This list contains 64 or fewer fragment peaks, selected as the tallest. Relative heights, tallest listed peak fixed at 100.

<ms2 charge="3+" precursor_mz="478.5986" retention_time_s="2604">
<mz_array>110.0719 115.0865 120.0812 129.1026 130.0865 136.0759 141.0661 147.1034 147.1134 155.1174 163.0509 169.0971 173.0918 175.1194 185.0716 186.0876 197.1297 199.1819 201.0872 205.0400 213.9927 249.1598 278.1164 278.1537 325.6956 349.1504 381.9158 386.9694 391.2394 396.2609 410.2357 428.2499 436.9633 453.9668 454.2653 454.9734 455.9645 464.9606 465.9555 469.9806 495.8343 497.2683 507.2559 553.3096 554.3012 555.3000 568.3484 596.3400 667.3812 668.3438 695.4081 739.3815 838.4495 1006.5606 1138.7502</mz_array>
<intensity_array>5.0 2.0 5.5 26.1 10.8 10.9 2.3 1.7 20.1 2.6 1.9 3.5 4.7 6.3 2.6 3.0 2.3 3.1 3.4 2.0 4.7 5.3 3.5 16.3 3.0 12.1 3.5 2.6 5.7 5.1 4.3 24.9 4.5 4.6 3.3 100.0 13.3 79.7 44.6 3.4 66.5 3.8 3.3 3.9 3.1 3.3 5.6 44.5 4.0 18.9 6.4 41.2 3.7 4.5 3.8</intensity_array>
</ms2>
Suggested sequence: AEKVPAVANYIMK (secure, 99%)
Modified residues: none
Precursor error: -0.6 ppm
Intensity explained: 40%
Cleavages seen: 10 of 12
Organism: Homo sapiens
Neutral mass: 1432.774 Da
Residues whose order the peaks leave open: A1-E2, P5-A6
Fragment annotation: y1-H2O at 129.10, y1-NH3 at 130.09, Y immonium at 136.08, y1 at 147.11, a2 at 173.09, b2 at 201.09, y2 at 278.15, int. ANY at 349.15, y3 at 391.24, int. KVPA at 396.26, b4-H2O at 410.24, b4 at 428.25, int. EKVP at 454.27, y10(2+) at 553.31, y4 at 554.30, a6 at 568.35, b6 at 596.34, y5 at 668.34, b7 at 695.41, y6 at 739.38, y7 at 838.45

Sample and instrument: This sample is of Homo sapiens origin. Digestion: trypsin. Fragmentation mode: HCD.